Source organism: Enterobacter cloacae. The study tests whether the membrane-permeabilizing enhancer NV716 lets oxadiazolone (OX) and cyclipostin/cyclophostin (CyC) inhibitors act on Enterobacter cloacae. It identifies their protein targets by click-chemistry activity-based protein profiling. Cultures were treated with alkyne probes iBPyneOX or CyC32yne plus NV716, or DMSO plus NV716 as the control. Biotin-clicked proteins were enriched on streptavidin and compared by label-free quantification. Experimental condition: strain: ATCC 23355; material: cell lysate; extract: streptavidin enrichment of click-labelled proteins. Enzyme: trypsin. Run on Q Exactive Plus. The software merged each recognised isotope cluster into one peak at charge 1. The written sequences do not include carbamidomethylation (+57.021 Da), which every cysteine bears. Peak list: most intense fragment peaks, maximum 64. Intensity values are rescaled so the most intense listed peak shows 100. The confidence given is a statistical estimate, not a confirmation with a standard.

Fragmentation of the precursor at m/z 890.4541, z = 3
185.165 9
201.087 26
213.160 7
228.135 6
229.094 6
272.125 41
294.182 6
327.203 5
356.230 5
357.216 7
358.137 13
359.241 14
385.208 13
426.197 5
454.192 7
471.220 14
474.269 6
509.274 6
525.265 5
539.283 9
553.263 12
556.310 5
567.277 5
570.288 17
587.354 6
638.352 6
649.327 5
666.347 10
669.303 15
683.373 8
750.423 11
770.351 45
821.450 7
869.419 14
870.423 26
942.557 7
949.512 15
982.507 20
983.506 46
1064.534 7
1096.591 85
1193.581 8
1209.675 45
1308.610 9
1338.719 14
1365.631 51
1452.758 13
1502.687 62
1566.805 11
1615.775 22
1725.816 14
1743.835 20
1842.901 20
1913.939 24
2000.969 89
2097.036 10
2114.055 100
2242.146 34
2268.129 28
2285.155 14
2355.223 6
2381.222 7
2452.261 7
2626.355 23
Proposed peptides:
1) AEALK(+43.01)LSAVQLHGDEDQAYIDALR	high, 90%
Elemental formula: C115H185N33O40
Precursor mass error: -1.9 ppm
Backbone bonds with an ion: 20 of 23
Species: Enterobacter cloacae
Measured neutral mass: 2668.340 Da
Peak annotations:
mz,ion
201.087,b2
228.135,VQ internal
272.125,b3
294.182,y5++
356.230,ALK(+43.01) internal
357.216,a4
359.241,y3
385.208,b4
474.269,y4
539.283,b5-NH3
556.310,b5
587.354,y5
750.423,y6
821.450,y7
949.512,y8
1064.534,y9
1193.581,y10
1308.610,y11
1365.631,y12
1502.687,y13
1615.775,y14
1725.816,y15-H2O
1743.835,y15
1842.901,y16
1913.939,y17
2000.969,y18
2097.036,y19-NH3
2114.055,y19
2268.129,y20-NH3
2285.155,y20
2381.222,y21-NH3
2452.261,y22-NH3